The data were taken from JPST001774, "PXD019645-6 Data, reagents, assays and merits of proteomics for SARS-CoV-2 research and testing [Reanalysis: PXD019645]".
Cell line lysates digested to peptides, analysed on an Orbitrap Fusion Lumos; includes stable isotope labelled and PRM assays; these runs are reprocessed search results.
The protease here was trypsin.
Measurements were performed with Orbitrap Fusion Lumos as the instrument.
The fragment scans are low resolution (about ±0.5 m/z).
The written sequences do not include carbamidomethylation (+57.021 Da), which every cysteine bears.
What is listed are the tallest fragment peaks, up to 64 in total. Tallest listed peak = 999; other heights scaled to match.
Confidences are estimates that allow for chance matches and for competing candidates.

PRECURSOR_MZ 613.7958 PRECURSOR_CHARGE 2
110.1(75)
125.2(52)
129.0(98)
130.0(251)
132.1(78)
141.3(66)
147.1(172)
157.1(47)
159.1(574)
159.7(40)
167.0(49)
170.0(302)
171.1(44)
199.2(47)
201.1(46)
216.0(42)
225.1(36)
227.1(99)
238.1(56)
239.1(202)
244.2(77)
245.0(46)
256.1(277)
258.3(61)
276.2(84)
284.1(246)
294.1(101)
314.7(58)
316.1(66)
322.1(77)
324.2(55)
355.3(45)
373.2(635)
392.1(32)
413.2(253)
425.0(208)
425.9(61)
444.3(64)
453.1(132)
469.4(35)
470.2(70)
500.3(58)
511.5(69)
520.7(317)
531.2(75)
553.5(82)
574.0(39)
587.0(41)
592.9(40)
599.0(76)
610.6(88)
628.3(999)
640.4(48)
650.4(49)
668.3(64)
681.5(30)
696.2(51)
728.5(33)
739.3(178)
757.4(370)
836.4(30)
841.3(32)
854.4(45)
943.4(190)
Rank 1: WPWEPSAPEK - 99%
Mods: none
Molecular formula: C59H79N13O16
Calculated monoisotopic mass: 1225.5768 Da
Error: +0.2 ppm
Matched intensity: 52%
Bond coverage: 9 of 9
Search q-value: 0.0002
Neutral mass: 1225.577 Da
Residues whose order the peaks leave open: none
Peak labels:
* 147.1 = y1
* 276.2 = y2
* 373.2 = y3
* 444.3 = y4
* 531.2 = y5
* 628.3 = y6
* 314.7 = y6^2
* 757.4 = y7
* 943.4 = y8
* 520.7 = y9^2
* 284.1 = b2
* 470.2 = b3
* 854.4 = b7
* 130.0 = y1-17
* 355.3 = y3-18
* 739.3 = y7-18
* 836.4 = b7-18
* 256.1 = a2
* 668.3 = a5